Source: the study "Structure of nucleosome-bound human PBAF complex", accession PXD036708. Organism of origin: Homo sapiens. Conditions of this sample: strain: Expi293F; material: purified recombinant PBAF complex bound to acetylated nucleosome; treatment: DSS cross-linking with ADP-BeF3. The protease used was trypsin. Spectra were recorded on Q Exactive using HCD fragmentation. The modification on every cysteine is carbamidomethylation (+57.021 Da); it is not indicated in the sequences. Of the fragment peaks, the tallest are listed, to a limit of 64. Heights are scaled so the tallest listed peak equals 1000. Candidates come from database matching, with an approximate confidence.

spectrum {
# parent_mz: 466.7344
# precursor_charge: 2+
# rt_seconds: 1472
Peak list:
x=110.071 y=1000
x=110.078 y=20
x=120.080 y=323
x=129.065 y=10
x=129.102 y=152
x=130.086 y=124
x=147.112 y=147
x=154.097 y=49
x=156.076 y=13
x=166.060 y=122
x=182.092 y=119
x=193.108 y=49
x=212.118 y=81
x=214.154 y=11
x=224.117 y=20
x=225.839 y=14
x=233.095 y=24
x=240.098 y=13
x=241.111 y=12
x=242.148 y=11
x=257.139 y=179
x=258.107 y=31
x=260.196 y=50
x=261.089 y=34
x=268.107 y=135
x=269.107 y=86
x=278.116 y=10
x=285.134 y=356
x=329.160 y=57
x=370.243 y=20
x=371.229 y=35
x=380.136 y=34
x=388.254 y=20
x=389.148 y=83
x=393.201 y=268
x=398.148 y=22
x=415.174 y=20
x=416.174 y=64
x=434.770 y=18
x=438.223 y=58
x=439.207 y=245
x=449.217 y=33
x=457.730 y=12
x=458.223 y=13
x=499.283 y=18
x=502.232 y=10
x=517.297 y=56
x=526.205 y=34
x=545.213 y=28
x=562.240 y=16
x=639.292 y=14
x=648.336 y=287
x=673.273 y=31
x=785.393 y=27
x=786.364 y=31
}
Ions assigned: 147.11 y1 +K; 260.20 y2 +L; 388.25 y3 +Q; 517.30 y4 +E; 648.34 y5 +M; 785.39 y6 +H; 393.20 y6^2; 285.13 b2 +FH; 416.17 b3 +M; 545.21 b4 +E; 673.27 b5 +Q; 786.36 b6 +L; 129.10 y1-H2O; 130.09 y1-NH3; 370.24 y3-H2O; 371.23 y3-NH3; 499.28 y4-H2O; 257.14 a2; 457.73 precursor-H2O^2; 458.22 precursor-NH3^2; 214.15 internal-QL-CO; 233.10 internal-ME-CO; 240.10 internal-EQ-H2O; 241.11 internal-HM-CO; 242.15 internal-QL; 258.11 internal-EQ; 261.09 internal-ME; 269.11 internal-HM; 380.14 internal-HME-H2O; 389.15 internal-MEQ; 398.15 internal-HME; 502.23 internal-MEQL; 526.21 internal-HMEQ; 110.07 imm(H); 120.08 imm(F)
Best hit: FHMEQLK
Conf.: 99%
Elemental formula: C42H65N11O11S | Monoisotopic mass: 931.4586 Da | Explained intensity: 77% | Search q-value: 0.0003 | Observed mass: 931.454 Da | Stretches of unproven order: none